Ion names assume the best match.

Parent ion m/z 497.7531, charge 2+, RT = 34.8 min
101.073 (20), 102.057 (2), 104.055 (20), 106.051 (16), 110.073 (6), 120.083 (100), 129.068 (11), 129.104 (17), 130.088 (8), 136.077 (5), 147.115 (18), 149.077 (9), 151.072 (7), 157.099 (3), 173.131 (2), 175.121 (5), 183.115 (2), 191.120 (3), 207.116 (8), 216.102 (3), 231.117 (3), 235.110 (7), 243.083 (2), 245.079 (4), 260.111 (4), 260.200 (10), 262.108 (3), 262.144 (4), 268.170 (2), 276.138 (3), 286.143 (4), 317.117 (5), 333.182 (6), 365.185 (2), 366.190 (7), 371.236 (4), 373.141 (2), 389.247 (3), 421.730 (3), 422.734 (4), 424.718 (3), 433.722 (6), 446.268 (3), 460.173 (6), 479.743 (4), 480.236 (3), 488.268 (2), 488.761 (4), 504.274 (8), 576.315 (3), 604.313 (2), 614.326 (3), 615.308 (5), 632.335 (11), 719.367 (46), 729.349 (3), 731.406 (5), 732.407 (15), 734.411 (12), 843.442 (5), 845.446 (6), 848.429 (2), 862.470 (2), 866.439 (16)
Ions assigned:
- 120.08: imm F
- 719.37: y6
- 101.07: a2
- 147.12: y1
- 129.10: y1-H2O
- 866.44: y7
- 129.07: b2
- 632.34: y5
- 260.20: y2
- 504.27: y4
- 130.09: y1-NH3
- 207.12: internal FS-CO
- 235.11: internal FS
- 460.17: internal SQDE
- 433.72: y7 2+
- 615.31: y5-NH3
- 245.08: internal DE
- 371.24: y3-H2O
- 276.14: b3
- 216.10: internal SQ
- 424.72: y7-H2O 2+
- 614.33: y5-H2O
- 389.25: y3
- 102.06: imm E
- 848.43: y7-H2O
- 373.14: internal QDE
Rank 1: GAFSQDEIK 99%
Mods: none
Elemental formula: C43H67N11O16
Monoisotopic mass: 993.4767 Da
Matched intensity: 63%
Measured neutral mass: 993.492 Da

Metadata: Sample conditions: material: bacterial cells; medium: meat simulation medium; time: exponential growth phase. Protease for the digest: trypsin. Precursors were fragmented using HCD; instrument: Q Exactive HF-X.